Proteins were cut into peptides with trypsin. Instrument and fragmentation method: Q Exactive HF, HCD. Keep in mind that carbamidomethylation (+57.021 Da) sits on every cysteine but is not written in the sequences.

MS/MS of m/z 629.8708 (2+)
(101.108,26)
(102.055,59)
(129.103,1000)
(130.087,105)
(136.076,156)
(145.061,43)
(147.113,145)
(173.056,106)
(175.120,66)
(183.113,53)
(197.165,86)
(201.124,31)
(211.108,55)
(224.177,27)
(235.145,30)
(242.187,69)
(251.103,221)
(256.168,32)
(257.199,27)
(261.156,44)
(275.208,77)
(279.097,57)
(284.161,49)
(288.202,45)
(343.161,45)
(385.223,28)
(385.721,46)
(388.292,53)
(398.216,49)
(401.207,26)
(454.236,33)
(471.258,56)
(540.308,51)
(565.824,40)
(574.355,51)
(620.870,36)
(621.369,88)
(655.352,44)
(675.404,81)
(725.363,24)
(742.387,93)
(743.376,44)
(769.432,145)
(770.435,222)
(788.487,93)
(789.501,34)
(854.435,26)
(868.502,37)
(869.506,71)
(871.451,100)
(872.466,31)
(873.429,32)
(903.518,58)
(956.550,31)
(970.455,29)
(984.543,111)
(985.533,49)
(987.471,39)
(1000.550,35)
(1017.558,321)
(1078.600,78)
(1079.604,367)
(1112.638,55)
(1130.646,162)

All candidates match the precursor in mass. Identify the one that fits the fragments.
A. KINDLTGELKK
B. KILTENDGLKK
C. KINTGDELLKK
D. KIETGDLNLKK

Option A, KINDLTGELKK.

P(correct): 99%
Peak labels:
mz,ion
101.11,a1
102.06,imm(E)
129.10,y1-H2O
130.09,y1-NH3
147.11,y1
224.18,b2-H2O
242.19,b2
257.20,y2-H2O
275.21,y2
284.16,b5-NH3²⁺
343.16,int(IND)
388.29,y3
471.26,b4
565.82,y10²⁺
574.36,y5
620.87,precursor-H2O²⁺
675.40,y6
788.49,y7
854.44,b8-NH3
871.45,b8
903.52,y8
984.54,b9
1017.56,y9
1112.64,b10
1130.65,y10